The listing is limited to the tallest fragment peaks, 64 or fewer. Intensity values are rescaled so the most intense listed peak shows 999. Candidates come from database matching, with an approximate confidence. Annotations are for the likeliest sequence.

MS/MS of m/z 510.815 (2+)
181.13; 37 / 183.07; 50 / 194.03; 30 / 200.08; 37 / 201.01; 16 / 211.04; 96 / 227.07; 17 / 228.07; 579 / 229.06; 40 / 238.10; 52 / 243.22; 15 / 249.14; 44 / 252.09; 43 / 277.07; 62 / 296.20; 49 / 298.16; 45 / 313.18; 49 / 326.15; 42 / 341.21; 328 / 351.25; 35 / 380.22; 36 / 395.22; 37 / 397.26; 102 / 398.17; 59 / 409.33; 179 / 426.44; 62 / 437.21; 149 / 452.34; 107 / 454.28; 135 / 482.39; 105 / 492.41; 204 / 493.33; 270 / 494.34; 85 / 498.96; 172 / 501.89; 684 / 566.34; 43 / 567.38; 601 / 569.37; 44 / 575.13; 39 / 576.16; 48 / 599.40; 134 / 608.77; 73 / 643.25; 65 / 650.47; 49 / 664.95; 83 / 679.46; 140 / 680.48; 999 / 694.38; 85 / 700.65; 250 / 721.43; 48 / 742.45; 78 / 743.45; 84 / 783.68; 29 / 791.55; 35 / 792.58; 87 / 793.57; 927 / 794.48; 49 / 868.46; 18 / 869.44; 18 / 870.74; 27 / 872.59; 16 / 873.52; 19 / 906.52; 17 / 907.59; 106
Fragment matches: y2 = 238.10; y3 = 351.25; y4 = 452.34; y5 = 567.38; y6 = 680.48; y7 = 793.57; y7²⁺ = 397.26; y8 = 907.59; b2 = 228.07; b3 = 341.21; b5 = 569.37; b2-NH3 = 211.04; a2 = 200.08; a3 = 313.18; b4 or y8²⁺ = 454.28; parent-H2O²⁺ = 501.89; y7 iso1 = 794.48
Interpretation: LNILDTLSK[Label:2H(4)]
Confidence in the match: high, 99%
PTMs: a SILAC label on K9
Calculated mass: 1019.6165 Da
Intensity explained: 60%
Bond coverage: 7 of 8
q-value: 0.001
Residues whose order the peaks leave open: S8-K9

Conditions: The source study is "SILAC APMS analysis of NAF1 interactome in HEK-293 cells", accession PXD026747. Species: Homo sapiens. Experimental condition: strain: Flp-In T-REx 293; material: cells; time: 3 h induction. The proteins had been digested by trypsin. Instrument = LTQ Orbitrap Elite. Fragments were measured at unit resolution, so match them within 0.5 m/z.